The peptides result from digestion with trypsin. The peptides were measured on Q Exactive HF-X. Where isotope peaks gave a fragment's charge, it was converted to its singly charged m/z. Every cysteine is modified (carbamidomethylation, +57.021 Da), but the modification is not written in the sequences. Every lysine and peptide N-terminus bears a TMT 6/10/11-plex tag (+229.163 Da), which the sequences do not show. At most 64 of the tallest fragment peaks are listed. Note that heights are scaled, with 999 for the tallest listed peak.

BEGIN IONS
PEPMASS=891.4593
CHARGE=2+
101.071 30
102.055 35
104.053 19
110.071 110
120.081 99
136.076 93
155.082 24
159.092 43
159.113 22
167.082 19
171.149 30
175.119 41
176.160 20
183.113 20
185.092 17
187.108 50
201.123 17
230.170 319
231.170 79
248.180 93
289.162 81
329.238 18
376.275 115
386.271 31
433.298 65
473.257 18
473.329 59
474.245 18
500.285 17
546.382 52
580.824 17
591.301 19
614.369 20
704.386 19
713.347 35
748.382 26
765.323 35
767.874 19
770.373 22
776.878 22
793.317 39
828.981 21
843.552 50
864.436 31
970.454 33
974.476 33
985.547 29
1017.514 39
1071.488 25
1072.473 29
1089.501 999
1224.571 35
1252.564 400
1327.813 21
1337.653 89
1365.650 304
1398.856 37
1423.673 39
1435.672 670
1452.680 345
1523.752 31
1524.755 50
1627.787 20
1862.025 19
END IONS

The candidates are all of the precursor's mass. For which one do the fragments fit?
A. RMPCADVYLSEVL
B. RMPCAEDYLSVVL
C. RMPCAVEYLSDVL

The answer is B.

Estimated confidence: 0.99
Interpreted peaks: b(7) at 1089.501, b(8) at 1252.564, b(10) at 1452.680, tag ion at 230.170, b(9) at 1365.650, imm. Y at 136.076, a(9) at 1337.653, y(2) at 231.170, int SV at 187.108, imm. E at 102.055, a(8) at 1224.571, b(6) at 974.476, b(1) at 386.271, b(7)-NH3 at 1072.473, b(7)-H2O at 1071.488, int SV-CO at 159.113, int LS-H2O at 183.113, b(3) at 614.369, imm. M at 104.053, b(2)-NH3 at 500.285, int LS at 201.123